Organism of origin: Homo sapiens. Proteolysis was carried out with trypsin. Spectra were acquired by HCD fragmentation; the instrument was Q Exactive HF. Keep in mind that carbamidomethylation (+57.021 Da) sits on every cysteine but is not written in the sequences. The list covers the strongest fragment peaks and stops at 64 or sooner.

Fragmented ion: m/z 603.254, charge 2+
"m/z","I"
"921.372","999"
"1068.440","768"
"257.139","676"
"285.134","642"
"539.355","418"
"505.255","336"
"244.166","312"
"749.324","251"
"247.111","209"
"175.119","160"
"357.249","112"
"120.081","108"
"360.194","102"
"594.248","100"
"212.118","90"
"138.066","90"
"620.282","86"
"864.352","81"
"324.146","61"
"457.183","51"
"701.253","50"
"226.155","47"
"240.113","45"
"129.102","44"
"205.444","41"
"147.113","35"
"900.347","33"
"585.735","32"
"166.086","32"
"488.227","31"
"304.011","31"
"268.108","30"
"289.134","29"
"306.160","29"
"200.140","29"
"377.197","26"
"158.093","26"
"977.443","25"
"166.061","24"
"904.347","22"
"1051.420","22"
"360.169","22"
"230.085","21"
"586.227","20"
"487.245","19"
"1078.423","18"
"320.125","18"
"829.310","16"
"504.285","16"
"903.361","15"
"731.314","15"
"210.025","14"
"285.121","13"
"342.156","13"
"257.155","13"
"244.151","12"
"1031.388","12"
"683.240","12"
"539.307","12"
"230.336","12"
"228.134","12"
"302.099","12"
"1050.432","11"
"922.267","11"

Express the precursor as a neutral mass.
Neutral mass: 1204.493 Da; formula: (m/z − 1.00728) × 2.

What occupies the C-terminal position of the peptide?
Arginine, written R.

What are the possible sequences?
{"HFGDEDQAMR": "99%"}

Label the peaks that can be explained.
y8 921.372
y9 1068.440
a2 257.139
b2 285.134
y4 505.255
y6 749.324
y1 175.119
imm(F) 120.081
precursor-H2O 2+ 594.248
y5 620.282
y7 864.352
b3-H2O 324.146
b4 457.183
b6 701.253
b8 900.347
y4-NH3 488.227
y2-NH3 289.134
y2 306.160
y3 377.197
y1-NH3 158.093
y8-NH3 904.347
y9-NH3 1051.420
y3-NH3 360.169
b5 586.227
y4-H2O 487.245
int(FGD) 320.125
b7 829.310
y8-H2O 903.361
y6-H2O 731.314
b3 342.156
b9 1031.388
b6-H2O 683.240
int(GDE) 302.099
y9-H2O 1050.432

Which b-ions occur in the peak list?
b2, b3, b4, b5, b6, b7, b8 and b9.